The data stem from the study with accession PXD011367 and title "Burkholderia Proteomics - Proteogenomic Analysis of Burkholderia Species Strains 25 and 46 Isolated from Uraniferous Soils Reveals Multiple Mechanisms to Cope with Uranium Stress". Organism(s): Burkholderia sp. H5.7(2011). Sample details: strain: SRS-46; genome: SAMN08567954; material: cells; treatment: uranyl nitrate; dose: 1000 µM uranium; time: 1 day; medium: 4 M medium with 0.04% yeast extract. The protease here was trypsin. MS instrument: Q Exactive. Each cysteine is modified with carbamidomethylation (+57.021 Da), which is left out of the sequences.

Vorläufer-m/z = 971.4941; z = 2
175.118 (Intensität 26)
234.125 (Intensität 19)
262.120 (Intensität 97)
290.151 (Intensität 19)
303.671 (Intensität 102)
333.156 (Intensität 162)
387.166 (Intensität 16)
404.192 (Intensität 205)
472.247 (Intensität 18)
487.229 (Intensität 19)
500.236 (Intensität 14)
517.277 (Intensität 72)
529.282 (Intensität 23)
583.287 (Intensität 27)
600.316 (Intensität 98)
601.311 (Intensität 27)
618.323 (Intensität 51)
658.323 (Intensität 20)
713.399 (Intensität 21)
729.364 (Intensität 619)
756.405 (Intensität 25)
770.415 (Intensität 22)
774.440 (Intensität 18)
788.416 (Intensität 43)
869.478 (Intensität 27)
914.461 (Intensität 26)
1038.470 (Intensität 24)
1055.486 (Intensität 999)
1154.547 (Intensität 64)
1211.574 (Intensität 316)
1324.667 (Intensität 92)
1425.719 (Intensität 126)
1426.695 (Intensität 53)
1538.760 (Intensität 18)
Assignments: y1 175.118, a2 234.125, b2 262.120, int. FAA 290.151, b3 333.156, b4-NH3 387.166, b4 404.192, b5 517.277, b6-H2O 600.316, b6 618.323, b7-H2O 713.399, y7 729.364, b8-H2O 770.415, b9-H2O 869.478, y19^2 914.461, y11-NH3 1038.470, y11 1055.486, y12 1154.547, y13 1211.574, y14 1324.667, y15 1425.719
Leading candidate: NFAAITLGVPGGDPNTAGNR [0.99]
Modifications: none
Calculated mass: 1940.9704 Da
Precursor error: +1.7 ppm
Bonds covered: 11 of 19
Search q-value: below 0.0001
Order not fixed by the main ion series: P10-D13, P14-N19